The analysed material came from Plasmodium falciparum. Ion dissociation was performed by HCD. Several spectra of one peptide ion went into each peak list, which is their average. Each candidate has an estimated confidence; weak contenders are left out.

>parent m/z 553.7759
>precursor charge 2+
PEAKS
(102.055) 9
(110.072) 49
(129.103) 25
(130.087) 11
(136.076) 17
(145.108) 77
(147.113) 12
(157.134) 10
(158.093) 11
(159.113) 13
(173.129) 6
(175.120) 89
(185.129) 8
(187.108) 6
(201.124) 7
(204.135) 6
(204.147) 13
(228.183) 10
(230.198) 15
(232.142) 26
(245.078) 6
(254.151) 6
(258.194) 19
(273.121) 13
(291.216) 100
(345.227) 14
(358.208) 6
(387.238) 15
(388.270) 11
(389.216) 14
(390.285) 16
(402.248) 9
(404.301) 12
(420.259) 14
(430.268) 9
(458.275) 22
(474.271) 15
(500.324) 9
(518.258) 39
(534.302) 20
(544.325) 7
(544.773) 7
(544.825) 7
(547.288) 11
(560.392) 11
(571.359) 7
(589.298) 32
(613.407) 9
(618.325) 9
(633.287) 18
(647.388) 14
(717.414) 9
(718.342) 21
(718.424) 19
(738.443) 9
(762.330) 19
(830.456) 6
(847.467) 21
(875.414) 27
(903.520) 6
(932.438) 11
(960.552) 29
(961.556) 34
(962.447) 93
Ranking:
#1 (+144.10)-SLEDEVDR (99%)
Mods: an iTRAQ 4-plex tag on the N-terminus; Elemental formula: C42[13C]3H75N12[15N]O19; Calculated monoisotopic mass: 1105.5373 Da; From protein: Niemann-Pick type C1-related protein (NCR1, Q8I266); Position in protein: 481-488; Stretches of unproven order: V6-D7
Identified fragments: 102.055 [immonium E], 145.108 [cleaved tag], 158.093 [y1-17], 175.120 [y1], 204.147 [a1], 232.142 [b1], 273.121 [y2-17], 345.227 [b2], 389.216 [y3], 474.271 [b3], 518.258 [y4], 544.773 [precursor-18^2+], 589.298 [b4], 633.287 [y5], 718.342 [b5], 762.330 [y6], 875.414 [y7], 932.438 [b7]